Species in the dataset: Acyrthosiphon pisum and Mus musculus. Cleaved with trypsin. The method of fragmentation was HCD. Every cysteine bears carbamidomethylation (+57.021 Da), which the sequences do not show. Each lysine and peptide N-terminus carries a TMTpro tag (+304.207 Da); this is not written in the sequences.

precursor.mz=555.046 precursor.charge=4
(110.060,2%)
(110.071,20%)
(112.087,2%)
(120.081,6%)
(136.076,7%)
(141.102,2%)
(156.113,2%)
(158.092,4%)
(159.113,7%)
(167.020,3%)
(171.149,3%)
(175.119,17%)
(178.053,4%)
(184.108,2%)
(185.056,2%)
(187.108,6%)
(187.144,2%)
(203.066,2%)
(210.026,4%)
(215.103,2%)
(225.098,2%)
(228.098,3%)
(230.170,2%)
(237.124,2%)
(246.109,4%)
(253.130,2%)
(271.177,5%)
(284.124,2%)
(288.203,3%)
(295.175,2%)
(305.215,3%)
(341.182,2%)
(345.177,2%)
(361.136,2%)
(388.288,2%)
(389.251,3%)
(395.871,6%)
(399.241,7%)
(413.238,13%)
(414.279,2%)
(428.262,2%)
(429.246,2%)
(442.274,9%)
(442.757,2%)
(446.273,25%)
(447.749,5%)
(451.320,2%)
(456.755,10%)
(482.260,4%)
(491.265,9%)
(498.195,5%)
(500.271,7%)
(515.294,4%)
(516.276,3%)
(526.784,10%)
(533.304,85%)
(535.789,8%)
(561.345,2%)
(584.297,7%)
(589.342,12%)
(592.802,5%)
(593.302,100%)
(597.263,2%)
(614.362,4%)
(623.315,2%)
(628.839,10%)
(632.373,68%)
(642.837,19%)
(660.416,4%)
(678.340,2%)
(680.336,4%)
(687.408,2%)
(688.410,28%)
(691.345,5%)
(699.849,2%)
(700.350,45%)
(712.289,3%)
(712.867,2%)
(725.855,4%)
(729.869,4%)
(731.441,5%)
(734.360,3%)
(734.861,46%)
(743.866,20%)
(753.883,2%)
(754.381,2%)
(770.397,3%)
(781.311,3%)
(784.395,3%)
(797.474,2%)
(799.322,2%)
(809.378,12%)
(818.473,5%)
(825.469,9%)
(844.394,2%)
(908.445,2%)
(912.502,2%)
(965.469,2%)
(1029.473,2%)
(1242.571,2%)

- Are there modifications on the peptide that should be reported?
  Negative.

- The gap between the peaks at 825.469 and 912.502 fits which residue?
  A gap of 87.033 fits serine (S), residue mass 87.032.

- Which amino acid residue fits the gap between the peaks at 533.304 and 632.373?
  Spacing 99.069 -> valine (V), residue mass 99.068.

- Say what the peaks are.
  y1 +R 175.119; y2 +L 288.203; y3 +T 389.251; y4 +G 446.273; y5 +S 533.304; y6 +V 632.373; y7 +V 731.441; y8 +S 818.473; b1 +H 442.274; b2 +F 589.342; b2²⁺ 295.175; b3 +V 688.410; b4 +H 825.469; b4²⁺ 413.238; b5 +S 912.502; b5²⁺ 456.755; b6²⁺ +S 500.271; b7²⁺ +A 535.789; b8²⁺ +D 593.302; b8³⁺ 395.871; b9²⁺ +V 642.837; b10²⁺ +D 700.350; b11²⁺ +S 743.866; y1-NH3 158.092; y2-NH3 271.177; y4-H2O 428.262; y4-NH3 429.246; y5-H2O 515.294; y5-NH3 516.276; y6-H2O 614.362; b5-H2O²⁺ 447.749; b6-H2O²⁺ 491.265; b7-H2O²⁺ 526.784; b8-H2O²⁺ 584.297; b10-H2O²⁺ 691.345; b11-H2O²⁺ 734.861; b12-H2O²⁺ 784.395; a1 414.279; a2 561.345; a3 660.416; a4 797.474; internal-SV-CO 159.113; internal-DS-H2O 185.056; internal-SV 187.108; internal-DS 203.066; internal-DV 215.103; internal-HS 225.098; internal-SSA-H2O 228.098; internal-SSA 246.109; internal-VSGT 345.177; internal-SSAD 361.136; imm(H) 110.071; imm(R-NH3) 112.087; imm(F) 120.081; whole tag 305.215

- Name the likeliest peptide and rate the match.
  HFVHSSADVDSVVSGTLR [99%]

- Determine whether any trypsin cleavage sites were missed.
  No.

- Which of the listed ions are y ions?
  y1, y2, y3, y4, y5, y6, y7 and y8.

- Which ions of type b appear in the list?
  b1, b2, b3, b4, b5, b6, b7, b8, b9, b10 and b11.